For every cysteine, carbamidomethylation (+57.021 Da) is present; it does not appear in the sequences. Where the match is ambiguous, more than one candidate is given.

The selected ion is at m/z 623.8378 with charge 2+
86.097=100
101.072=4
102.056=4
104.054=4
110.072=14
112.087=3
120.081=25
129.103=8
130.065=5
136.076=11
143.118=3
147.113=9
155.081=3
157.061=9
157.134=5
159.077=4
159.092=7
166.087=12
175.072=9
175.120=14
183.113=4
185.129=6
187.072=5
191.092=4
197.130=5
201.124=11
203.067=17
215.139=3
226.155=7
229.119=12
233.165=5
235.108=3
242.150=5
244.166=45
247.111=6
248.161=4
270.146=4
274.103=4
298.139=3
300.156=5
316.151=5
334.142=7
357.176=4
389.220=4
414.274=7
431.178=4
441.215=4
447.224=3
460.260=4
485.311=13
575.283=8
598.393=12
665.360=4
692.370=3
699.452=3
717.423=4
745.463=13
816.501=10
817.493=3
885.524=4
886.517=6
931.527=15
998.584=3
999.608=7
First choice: (-17.03)-QFVTALQLDTK
Reliability: 0.50
Interpreted peaks:
86.097=100 imm(L/I)
101.072=4 imm(Q)
102.056=4 n/a
104.054=4 n/a
110.072=14 n/a
112.087=3 n/a
120.081=25 imm(F)
129.103=8 y1-H2O+
130.065=5 n/a
136.076=11 n/a
143.118=3 n/a
147.113=9 y1+
155.081=3 n/a
157.061=9 n/a
157.134=5 n/a
159.077=4 n/a
159.092=7 n/a
166.087=12 n/a
175.072=9 n/a
175.120=14 n/a
183.113=4 n/a
185.129=6 n/a
187.072=5 n/a
191.092=4 n/a
197.130=5 n/a
201.124=11 n/a
203.067=17 n/a
215.139=3 n/a
226.155=7 n/a
229.119=12 n/a
233.165=5 n/a
235.108=3 n/a
242.150=5 n/a
244.166=45 n/a
247.111=6 n/a
248.161=4 y2+
270.146=4 n/a
274.103=4 n/a
298.139=3 n/a
300.156=5 n/a
316.151=5 n/a
334.142=7 n/a
357.176=4 int. QLD
389.220=4 n/a
414.274=7 n/a
431.178=4 n/a
441.215=4 b4-H2O+
447.224=3 n/a
460.260=4 n/a
485.311=13 n/a
575.283=8 n/a
598.393=12 n/a
665.360=4 n/a
692.370=3 n/a
699.452=3 n/a
717.423=4 y6+
745.463=13 n/a
816.501=10 n/a
817.493=3 n/a
885.524=4 n/a
886.517=6 n/a
931.527=15 n/a
998.584=3 n/a
999.608=7 n/a

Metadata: The sample under study is from Streptomyces rimosus subsp. rimosus. Sample conditions: material: cells. Peptides were generated by digestion with trypsin. Data acquired on Q Exactive HF. The peak lists were processed by MaxQuant, which moves fragments of known charge to their 1+ m/z.